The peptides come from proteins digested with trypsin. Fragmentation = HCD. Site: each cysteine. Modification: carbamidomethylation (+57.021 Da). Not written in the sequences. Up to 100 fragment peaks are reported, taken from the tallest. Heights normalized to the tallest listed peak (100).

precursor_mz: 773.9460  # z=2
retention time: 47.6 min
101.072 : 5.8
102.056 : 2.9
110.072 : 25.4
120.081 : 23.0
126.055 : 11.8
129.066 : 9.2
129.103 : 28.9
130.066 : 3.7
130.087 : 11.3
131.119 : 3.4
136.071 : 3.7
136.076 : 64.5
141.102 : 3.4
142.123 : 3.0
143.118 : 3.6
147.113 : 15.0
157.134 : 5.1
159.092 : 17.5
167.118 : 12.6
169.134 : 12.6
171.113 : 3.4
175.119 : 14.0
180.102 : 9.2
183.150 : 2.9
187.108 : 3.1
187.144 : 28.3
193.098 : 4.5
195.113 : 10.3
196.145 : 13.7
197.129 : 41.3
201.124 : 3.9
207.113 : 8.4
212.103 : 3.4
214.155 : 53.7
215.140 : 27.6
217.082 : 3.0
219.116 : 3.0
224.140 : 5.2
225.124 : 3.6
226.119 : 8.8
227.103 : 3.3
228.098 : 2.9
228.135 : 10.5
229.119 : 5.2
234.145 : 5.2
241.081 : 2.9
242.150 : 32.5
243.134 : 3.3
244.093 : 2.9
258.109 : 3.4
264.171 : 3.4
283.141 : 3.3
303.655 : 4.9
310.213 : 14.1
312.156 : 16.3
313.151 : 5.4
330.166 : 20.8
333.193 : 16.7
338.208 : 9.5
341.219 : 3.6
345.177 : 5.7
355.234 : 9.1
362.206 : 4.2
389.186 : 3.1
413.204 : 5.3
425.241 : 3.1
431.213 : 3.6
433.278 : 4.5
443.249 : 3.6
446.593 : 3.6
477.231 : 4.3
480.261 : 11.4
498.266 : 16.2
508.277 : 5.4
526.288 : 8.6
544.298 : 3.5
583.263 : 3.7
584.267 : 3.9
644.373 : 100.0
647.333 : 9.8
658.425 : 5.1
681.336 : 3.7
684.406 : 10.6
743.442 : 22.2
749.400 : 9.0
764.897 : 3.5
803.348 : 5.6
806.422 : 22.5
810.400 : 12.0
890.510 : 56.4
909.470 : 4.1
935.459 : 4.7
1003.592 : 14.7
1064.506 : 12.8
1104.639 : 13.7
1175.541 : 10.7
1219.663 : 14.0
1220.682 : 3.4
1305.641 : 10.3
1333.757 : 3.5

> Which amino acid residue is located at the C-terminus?
K (lysine).

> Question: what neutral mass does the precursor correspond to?
Mass (neutral) 1545.877 Da, computed as (m/z − 1.00728) × 2.

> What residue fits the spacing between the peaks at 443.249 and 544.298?
Between the peaks lies a gap of 101.049, matching threonine (T), for which the residue mass is 101.048.

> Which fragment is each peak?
[(147.113, "y(1)"), (433.278, "y(4)"), (644.373, "y(6)"), (743.442, "y(7)"), (890.510, "y(8)"), (1003.592, "y(9)"), (1104.639, "y(10)"), (1219.663, "y(11)"), (215.140, "b(2)"), (443.249, "b(4)"), (544.298, "b(5)"), (129.103, "y(1)-H2O"), (130.087, "y(1)-NH3"), (197.129, "b(2)-H2O"), (310.213, "b(3)-H2O"), (425.241, "b(4)-H2O"), (526.288, "b(5)-H2O"), (187.144, "a(2)"), (312.156, "internal TLD-H2O"), (313.151, "internal PNT"), (330.166, "internal TLD"), (362.206, "internal TIF"), (431.213, "internal TLDT"), (477.231, "internal DTIF"), (498.266, "internal PNTGK"), (120.081, "imm. F")]

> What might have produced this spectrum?
LTLDTIFVPNTGKK
Posterior probability: 99%
Probable second peptide in the scan: QILQEEGPTAFWK/2 at m/z 773.90, with b(2) 242.150, y(2) 333.193, b(3) 355.234, y(3) 480.261, y(6) 749.400, y(7) 806.422, y(8) 935.459, y(9) 1064.506, y(11) 1305.641